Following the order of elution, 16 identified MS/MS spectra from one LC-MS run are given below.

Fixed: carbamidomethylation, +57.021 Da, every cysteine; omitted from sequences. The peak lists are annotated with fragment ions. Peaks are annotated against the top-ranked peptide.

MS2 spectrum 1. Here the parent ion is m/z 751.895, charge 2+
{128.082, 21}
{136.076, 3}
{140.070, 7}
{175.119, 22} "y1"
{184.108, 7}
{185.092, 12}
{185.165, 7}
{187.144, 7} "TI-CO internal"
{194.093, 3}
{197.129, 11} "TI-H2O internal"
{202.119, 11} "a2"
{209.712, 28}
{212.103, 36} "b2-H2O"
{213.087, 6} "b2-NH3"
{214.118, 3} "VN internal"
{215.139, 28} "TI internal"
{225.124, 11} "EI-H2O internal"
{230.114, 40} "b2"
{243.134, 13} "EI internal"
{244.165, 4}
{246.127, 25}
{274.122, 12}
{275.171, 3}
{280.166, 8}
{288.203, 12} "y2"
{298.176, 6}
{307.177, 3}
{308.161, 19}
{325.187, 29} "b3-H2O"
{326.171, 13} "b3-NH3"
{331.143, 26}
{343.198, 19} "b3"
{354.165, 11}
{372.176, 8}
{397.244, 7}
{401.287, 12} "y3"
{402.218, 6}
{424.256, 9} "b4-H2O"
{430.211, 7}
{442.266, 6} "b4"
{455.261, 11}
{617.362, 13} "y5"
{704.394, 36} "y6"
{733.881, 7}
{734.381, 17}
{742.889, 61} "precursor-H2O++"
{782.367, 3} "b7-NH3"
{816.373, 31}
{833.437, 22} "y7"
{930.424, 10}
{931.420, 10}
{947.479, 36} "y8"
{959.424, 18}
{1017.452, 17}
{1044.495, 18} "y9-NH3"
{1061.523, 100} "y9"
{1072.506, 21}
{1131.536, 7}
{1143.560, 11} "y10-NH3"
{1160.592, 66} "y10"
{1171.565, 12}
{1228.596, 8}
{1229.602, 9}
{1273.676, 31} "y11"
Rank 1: QTIVNNESSEIIR
Estimated confidence: 99%
Calculated monoisotopic mass: 1501.7736 Da
Explained intensity: 62%
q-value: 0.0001
Organism: Synechocystis sp.

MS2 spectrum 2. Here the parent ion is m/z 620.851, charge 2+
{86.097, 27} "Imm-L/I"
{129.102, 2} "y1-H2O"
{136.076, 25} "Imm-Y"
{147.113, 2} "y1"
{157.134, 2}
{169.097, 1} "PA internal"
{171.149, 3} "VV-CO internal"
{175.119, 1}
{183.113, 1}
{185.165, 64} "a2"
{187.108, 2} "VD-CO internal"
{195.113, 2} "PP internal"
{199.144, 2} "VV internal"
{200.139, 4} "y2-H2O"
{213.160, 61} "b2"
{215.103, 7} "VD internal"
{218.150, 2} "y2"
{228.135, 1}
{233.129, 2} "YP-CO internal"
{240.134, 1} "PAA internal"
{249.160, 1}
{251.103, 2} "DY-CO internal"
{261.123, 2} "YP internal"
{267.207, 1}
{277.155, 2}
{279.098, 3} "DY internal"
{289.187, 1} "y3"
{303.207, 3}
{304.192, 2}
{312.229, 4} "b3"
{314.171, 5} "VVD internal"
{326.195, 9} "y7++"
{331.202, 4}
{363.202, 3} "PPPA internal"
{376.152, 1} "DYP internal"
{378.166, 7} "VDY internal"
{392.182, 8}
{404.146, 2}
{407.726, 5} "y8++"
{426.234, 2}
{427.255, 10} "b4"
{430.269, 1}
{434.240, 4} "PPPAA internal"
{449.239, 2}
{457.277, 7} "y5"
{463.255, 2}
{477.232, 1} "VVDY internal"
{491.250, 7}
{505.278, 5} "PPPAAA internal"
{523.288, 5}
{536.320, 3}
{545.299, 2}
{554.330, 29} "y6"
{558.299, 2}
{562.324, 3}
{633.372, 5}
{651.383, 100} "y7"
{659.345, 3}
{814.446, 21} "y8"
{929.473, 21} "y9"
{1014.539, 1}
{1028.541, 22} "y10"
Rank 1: LVVDYPPPAAAK
Estimated confidence: 99%
Calculated monoisotopic mass: 1239.6863 Da
Explained intensity: 87%
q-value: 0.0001
Organism: Synechocystis sp.

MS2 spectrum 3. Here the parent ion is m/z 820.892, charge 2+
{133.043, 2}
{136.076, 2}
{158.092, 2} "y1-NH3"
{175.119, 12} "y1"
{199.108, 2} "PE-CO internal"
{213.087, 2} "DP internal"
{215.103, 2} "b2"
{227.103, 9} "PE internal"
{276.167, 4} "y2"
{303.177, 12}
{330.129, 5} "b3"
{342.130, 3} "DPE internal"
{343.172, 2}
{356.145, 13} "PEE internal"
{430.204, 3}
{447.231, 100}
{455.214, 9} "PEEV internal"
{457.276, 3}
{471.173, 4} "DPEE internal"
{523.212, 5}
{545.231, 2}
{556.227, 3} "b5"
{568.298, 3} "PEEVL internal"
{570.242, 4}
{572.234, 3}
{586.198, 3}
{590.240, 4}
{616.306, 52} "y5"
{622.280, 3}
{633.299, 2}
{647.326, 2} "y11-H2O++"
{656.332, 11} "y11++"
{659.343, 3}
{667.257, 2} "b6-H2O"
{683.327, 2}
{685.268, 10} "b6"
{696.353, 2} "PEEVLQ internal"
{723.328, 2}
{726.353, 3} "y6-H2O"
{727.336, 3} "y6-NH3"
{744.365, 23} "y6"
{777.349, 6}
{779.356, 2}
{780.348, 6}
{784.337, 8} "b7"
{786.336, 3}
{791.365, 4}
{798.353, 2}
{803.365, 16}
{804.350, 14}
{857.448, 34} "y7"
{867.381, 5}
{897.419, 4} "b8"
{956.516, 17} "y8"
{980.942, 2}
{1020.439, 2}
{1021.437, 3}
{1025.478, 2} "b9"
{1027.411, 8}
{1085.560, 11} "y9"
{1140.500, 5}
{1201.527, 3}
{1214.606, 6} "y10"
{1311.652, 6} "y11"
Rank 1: VDDPEEVLQPNETR
Estimated confidence: 99%
Calculated monoisotopic mass: 1639.7689 Da
Explained intensity: 53%
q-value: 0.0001
Organism: Synechocystis sp.
Probable co-eluting peptide: LGSTNTQAQCGTVLCSGTVGCMR [z=3] - y4 523.212, y5 622.280, y6 723.328, y7 780.348, y8 867.381, y9 1027.411, y10 1140.500

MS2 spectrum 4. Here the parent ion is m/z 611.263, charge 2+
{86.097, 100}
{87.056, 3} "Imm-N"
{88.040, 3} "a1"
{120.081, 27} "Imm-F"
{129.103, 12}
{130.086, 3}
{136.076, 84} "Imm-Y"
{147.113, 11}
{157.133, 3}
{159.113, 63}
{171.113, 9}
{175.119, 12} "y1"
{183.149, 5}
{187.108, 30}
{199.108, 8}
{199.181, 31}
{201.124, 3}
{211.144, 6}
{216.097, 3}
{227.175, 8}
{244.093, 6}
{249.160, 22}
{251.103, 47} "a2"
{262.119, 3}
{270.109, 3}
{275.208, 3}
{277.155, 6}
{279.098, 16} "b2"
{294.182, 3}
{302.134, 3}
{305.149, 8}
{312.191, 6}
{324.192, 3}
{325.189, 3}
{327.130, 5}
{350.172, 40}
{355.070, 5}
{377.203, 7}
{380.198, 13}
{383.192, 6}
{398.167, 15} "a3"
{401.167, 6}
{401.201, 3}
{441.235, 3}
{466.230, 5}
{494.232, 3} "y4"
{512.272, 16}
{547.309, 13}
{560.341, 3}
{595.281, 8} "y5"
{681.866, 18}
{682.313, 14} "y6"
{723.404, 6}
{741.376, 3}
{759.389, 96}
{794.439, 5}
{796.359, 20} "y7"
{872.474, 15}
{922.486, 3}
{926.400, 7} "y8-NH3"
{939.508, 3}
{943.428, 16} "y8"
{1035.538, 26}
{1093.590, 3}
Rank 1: DYFNSTGFDR
Estimated confidence: 99%
Calculated monoisotopic mass: 1220.5098 Da
Explained intensity: 29%
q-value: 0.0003
Organism: Synechocystis sp.

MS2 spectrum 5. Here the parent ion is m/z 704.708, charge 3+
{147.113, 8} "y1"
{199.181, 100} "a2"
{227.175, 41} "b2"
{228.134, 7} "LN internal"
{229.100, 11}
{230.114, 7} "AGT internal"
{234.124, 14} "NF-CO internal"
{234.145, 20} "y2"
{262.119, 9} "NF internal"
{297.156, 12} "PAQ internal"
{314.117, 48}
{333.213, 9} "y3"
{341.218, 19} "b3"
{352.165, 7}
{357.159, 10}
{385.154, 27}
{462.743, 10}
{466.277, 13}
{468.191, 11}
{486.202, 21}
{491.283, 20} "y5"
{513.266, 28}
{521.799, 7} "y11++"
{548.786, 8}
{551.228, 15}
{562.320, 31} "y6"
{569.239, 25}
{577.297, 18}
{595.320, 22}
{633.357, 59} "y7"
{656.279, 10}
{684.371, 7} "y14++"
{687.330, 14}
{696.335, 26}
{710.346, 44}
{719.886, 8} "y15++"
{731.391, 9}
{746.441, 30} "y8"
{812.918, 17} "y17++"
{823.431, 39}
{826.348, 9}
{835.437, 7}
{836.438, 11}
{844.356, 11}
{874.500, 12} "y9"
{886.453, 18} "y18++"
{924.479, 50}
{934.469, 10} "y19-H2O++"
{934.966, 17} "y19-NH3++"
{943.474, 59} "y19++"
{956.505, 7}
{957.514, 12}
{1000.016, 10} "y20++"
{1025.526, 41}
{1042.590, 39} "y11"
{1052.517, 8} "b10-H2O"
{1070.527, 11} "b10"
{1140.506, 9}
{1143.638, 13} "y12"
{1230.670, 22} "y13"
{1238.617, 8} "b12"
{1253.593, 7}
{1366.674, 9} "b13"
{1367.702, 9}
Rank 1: LLNFADAHSTPAQIAAGTVSK
Estimated confidence: 99%
Calculated monoisotopic mass: 2111.1011 Da
Explained intensity: 53%
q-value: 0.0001
Organism: Synechocystis sp.

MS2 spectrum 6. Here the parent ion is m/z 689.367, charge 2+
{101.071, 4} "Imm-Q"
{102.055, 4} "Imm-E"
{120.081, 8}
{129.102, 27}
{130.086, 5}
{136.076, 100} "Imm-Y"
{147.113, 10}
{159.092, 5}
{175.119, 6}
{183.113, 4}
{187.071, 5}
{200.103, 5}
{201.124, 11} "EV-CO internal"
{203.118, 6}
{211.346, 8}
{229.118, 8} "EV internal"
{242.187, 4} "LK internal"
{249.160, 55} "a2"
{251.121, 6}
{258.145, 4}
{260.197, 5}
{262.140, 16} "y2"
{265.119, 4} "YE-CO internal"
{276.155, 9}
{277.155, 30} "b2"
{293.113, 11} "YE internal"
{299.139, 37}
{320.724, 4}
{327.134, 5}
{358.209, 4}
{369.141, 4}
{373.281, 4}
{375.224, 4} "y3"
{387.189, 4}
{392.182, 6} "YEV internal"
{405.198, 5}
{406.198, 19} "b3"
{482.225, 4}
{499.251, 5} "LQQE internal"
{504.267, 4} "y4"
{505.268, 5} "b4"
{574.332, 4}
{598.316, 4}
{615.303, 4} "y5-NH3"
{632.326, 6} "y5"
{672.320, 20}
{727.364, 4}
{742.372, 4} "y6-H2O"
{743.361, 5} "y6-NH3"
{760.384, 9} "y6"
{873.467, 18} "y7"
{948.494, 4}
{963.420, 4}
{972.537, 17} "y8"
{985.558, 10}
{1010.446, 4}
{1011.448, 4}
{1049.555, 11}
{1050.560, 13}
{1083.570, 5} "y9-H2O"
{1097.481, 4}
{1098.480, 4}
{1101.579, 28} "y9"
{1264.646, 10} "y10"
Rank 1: IYEVLQQELKD
Estimated confidence: 99%
Calculated monoisotopic mass: 1376.7187 Da
Explained intensity: 59%
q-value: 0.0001
Organism: Synechocystis sp.

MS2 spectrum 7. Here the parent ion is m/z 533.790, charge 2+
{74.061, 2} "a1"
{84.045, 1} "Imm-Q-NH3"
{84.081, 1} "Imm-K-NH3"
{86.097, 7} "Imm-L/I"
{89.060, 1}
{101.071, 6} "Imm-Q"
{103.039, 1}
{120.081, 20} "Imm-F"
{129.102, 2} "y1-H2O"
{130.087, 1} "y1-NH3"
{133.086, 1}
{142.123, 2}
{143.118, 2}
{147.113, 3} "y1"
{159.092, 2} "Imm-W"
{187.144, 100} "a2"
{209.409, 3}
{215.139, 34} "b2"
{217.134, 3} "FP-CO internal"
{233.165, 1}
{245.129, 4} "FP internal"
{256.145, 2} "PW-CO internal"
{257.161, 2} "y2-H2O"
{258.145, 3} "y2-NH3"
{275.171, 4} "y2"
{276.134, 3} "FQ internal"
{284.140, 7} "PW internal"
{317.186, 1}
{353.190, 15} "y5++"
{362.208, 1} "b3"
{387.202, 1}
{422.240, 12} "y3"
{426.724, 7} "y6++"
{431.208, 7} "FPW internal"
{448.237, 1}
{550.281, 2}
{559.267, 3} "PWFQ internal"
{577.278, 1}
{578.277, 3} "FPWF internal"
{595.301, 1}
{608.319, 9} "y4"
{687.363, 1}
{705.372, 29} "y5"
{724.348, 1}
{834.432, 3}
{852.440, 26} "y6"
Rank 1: TIFPWFQK
Estimated confidence: 99%
Calculated monoisotopic mass: 1065.5648 Da
Explained intensity: 93%
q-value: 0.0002
Organism: Synechocystis sp.

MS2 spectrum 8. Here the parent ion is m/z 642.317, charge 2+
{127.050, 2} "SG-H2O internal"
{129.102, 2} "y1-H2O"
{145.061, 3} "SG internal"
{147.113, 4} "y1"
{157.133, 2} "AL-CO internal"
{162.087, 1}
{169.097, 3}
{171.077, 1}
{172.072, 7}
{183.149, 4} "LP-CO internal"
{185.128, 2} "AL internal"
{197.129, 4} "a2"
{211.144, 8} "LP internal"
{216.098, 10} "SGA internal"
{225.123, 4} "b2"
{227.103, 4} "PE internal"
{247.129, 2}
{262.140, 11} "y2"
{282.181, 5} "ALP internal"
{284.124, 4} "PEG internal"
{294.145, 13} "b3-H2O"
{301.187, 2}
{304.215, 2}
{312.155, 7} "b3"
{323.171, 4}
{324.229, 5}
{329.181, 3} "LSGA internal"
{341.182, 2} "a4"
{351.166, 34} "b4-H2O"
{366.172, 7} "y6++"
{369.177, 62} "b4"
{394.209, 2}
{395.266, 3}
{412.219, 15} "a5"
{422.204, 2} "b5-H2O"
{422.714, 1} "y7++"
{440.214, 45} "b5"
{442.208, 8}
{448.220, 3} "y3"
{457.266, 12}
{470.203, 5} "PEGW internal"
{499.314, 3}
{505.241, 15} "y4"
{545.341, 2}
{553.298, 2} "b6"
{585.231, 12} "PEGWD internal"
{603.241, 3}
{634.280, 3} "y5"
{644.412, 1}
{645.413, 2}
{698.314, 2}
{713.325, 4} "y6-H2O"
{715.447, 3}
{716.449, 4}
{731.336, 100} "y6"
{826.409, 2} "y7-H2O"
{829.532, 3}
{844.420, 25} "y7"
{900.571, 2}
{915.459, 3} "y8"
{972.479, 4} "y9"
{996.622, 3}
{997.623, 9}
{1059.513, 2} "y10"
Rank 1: [Gln->pyro-Glu]-QLSGALPEGWDK
Estimated confidence: 99%
Calculated monoisotopic mass: 1282.6194 Da
Explained intensity: 83%
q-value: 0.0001
Organism: Synechocystis sp.

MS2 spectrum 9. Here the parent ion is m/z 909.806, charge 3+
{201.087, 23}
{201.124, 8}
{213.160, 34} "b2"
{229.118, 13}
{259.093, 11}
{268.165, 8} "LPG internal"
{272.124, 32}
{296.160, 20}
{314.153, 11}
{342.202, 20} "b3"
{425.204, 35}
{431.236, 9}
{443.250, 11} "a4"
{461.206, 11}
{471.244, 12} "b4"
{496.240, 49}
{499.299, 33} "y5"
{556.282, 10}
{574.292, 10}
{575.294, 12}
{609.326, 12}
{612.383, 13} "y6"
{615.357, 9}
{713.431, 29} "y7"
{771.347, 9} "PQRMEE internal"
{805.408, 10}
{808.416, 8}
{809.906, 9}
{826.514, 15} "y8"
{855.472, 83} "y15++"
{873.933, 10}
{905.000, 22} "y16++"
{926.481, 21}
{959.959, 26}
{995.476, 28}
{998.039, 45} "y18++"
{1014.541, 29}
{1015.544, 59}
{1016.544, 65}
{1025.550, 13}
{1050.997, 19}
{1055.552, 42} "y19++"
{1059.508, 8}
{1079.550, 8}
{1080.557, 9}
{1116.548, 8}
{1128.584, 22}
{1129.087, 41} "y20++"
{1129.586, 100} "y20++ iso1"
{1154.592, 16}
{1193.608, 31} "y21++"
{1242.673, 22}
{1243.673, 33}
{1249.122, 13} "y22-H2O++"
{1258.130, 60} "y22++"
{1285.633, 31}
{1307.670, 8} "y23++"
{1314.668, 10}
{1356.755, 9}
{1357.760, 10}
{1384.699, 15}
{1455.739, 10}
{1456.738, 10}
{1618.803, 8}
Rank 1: IVEEFDGEVPQRMEELLTLPGVAR
Estimated confidence: 99%
Calculated monoisotopic mass: 2726.3949 Da
Explained intensity: 44%
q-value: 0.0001
Organism: Synechocystis sp.

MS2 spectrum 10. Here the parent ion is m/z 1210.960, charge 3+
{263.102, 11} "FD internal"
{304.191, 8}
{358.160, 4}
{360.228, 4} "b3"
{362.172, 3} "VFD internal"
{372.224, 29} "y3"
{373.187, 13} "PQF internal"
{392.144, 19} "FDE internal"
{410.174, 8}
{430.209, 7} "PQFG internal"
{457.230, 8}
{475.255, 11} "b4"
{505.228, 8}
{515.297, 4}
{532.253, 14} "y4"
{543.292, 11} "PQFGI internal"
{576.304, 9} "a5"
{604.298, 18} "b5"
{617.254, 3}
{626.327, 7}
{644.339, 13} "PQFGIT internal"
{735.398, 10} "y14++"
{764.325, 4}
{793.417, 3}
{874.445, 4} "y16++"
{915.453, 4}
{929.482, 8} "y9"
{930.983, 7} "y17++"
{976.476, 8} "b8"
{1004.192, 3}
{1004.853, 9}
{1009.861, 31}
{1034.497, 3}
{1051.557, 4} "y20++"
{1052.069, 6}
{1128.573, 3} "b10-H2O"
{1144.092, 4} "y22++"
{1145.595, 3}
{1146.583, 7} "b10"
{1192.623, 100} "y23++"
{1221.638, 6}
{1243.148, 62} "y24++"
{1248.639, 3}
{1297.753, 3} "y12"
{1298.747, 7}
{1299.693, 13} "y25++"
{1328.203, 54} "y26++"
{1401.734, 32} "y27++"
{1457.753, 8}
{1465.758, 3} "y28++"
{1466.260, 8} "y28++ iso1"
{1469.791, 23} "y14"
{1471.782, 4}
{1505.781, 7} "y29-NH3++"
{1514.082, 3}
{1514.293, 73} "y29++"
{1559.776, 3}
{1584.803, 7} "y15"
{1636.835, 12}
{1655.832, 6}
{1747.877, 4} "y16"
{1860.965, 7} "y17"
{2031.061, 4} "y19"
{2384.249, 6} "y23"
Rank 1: LVFDEPQFGITPGQAAVLYDGDRVLGGGIICPQK
Estimated confidence: 99%
Calculated monoisotopic mass: 3629.8552 Da
Explained intensity: 79%
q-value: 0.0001
Organism: Synechocystis sp.

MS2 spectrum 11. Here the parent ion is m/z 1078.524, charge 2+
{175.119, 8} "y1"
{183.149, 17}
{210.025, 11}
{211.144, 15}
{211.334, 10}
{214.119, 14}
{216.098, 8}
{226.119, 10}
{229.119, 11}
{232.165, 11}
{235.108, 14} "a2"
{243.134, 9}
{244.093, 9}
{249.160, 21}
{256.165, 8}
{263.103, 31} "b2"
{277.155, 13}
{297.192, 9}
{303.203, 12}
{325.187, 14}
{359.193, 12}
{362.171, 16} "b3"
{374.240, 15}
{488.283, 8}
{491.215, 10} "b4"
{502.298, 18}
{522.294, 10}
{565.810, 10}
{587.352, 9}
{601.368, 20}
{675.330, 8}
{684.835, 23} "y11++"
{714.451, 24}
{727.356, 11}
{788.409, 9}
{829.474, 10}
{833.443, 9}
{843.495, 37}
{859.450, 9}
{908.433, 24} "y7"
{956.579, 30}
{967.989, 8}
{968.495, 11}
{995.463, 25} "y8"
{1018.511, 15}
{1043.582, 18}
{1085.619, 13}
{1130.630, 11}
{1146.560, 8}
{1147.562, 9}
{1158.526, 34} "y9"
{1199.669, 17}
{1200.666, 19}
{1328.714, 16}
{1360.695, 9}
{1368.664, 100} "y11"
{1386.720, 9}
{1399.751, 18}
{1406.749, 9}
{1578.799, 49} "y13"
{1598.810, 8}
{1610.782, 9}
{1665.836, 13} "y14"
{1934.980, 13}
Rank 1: DFVESPLPIYSPAECLYR
Estimated confidence: 99%
Calculated monoisotopic mass: 2155.0296 Da
Explained intensity: 34%
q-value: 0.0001
Organism: Synechocystis sp.

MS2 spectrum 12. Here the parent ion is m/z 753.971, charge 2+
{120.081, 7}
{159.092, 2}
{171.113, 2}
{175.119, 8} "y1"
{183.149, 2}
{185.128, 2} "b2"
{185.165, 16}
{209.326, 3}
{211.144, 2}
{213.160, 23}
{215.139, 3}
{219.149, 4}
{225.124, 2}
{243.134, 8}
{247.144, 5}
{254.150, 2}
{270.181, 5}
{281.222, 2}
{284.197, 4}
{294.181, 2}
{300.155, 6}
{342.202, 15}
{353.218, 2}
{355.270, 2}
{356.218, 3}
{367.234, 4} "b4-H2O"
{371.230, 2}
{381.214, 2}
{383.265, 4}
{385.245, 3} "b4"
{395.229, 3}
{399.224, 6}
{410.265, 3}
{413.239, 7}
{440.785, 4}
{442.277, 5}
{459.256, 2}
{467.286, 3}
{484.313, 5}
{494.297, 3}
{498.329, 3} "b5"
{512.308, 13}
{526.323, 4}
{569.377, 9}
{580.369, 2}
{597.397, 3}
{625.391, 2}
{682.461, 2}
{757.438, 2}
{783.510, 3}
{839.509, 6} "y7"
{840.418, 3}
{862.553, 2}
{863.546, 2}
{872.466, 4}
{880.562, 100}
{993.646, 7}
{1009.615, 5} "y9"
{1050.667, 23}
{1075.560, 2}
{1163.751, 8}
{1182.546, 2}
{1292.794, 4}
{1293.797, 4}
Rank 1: IALSLGLPLNNLLR
Estimated confidence: 90%
Calculated monoisotopic mass: 1505.9293 Da
Explained intensity: 8%
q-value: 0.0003
Organism: Synechocystis sp.

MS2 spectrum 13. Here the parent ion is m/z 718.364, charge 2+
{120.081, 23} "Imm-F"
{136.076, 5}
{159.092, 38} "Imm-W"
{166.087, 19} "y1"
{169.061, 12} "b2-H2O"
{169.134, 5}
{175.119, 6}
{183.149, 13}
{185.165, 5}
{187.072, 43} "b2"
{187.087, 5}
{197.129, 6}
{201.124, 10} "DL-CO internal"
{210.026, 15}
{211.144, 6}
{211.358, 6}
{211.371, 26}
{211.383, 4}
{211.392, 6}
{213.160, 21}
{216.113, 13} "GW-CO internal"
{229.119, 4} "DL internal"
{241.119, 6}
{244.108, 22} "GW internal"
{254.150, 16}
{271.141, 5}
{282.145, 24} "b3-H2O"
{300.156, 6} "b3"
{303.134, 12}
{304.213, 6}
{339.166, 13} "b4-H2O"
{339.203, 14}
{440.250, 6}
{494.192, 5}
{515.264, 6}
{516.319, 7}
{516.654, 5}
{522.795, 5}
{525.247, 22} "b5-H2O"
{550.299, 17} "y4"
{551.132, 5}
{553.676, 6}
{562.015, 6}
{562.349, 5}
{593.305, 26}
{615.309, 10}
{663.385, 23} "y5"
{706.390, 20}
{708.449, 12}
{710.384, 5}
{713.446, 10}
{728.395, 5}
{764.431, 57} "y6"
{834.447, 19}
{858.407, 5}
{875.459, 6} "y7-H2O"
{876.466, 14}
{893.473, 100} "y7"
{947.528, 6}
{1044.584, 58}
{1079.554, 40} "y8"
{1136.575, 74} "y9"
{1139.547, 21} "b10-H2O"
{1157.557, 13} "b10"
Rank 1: EGLGWETLRDLF
Estimated confidence: 99%
Calculated monoisotopic mass: 1434.7143 Da
Explained intensity: 58%
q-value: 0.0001
Organism: Synechocystis sp.

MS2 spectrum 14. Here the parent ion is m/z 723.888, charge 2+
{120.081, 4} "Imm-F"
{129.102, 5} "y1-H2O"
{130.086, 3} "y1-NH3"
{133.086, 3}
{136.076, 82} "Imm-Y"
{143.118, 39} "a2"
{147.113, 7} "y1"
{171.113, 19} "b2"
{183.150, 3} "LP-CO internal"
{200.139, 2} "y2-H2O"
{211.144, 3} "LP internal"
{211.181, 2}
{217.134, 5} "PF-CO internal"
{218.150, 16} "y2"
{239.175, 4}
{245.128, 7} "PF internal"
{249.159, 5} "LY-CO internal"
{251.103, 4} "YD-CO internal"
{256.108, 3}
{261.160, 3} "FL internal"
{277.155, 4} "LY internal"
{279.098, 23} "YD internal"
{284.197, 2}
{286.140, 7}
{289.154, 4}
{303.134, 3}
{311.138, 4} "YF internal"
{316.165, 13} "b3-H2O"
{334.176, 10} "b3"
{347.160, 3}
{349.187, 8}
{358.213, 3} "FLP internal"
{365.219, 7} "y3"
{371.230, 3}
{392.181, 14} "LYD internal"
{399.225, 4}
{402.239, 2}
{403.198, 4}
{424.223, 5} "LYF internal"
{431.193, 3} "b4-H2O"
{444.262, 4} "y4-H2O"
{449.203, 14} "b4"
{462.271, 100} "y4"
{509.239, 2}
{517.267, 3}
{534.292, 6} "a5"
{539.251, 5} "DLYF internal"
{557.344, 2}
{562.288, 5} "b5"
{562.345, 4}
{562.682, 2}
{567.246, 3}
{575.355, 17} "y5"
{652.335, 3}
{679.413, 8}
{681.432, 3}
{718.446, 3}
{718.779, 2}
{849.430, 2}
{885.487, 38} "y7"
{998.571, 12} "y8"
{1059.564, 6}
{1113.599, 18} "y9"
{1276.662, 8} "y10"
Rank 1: GLYDLYFLPFAK
Estimated confidence: 99%
Calculated monoisotopic mass: 1445.7595 Da
Explained intensity: 84%
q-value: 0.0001
Organism: Synechocystis sp.

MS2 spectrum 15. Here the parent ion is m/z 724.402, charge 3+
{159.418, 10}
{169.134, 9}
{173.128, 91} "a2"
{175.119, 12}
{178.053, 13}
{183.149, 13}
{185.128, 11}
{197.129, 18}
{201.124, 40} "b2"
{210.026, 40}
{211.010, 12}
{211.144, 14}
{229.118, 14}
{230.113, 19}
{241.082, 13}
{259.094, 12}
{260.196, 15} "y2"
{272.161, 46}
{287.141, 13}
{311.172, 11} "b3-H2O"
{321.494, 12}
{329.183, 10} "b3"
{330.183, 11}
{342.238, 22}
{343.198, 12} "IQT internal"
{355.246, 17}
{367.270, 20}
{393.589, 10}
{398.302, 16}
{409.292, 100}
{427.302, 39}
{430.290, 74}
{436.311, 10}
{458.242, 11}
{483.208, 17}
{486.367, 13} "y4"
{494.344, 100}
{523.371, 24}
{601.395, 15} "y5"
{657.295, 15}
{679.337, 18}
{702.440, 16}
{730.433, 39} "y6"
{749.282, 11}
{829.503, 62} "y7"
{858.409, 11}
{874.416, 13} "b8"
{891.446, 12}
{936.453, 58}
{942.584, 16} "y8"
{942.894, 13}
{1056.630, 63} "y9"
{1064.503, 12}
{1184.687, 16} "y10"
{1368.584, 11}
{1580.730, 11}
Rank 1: SIQTSTQQLQNLVEDLLLK
Estimated confidence: 99%
Calculated monoisotopic mass: 2170.1845 Da
Explained intensity: 31%
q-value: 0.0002
Organism: Synechocystis sp.

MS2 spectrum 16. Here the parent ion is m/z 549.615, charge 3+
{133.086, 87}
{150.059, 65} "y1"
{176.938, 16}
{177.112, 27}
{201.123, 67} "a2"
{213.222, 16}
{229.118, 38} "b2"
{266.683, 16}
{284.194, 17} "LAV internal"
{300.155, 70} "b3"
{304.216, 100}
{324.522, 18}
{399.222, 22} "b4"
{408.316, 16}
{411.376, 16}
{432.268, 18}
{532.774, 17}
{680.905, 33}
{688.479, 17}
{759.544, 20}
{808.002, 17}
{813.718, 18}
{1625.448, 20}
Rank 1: DLAVIIEENAQSLTM
Estimated confidence: 90%
Calculated monoisotopic mass: 1645.8233 Da
Explained intensity: 37%
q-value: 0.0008
Organism: Synechocystis sp.

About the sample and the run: Sample organism: Synechocystis sp. PCC 6803 substr. GT-I. Recorded for this sample: strain: PCC 6803 substrain GT-I; material: cells; medium: BG-11; setting: turbidostat photobioreactor, artificial day-night light regime, 7% CO2. The peptides come from proteins digested with trypsin. Acquired on Q Exactive HF with HCD.